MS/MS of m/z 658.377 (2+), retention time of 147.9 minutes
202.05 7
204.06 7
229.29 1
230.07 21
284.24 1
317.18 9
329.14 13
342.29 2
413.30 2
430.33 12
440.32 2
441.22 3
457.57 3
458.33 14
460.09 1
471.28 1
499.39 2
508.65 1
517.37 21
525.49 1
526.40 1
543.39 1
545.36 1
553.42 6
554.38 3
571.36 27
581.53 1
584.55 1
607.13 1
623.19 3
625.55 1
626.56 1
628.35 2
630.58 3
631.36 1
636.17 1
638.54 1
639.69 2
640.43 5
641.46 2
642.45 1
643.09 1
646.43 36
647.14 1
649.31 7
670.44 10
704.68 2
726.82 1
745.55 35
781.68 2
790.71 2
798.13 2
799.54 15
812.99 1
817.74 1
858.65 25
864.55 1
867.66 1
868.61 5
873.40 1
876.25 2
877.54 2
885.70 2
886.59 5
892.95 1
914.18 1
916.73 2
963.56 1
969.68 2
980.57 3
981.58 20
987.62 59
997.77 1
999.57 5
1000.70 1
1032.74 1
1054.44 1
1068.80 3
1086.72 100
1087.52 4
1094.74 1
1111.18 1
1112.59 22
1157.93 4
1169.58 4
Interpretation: (cam)-TAVELVESLLGK
Confidence: 65%
Measured neutral mass: 1314.739 Da
Peak identities: 1086.72 y10, 987.62 y9, 646.43 y6, 745.55 y7, 571.36 b5, 858.65 y8, 1112.59 b10, 230.07 b2, 517.37 y5, 981.58 b9-H2O, 799.54 b7, 458.33 b4, 329.14 b3, 430.33 y4, 670.44 b6, 317.18 y3, 202.05 a2, 204.06 y2, 553.42 b5-H2O, 868.61 b8-H2O, 886.59 b8, 999.57 b9, 1087.52 y10 13C, 1169.58 b11, 441.22 b4-NH3, 1068.80 y10-H2O, 440.32 b4-H2O, 969.68 y9-H2O, 1000.70 b9 13C

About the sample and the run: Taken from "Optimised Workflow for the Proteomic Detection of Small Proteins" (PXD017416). organism=Bacillus subtilis subsp. subtilis str. 168. Conditions of this sample: strain: 168 trp+; material: cells; extract: trypsin digest; method: LTQ Orbitrap Elite, CID. For digestion, trypsin was used. Tandem mass spectra were obtained by CID. Fragments were measured at unit resolution, so match them within 0.5 m/z.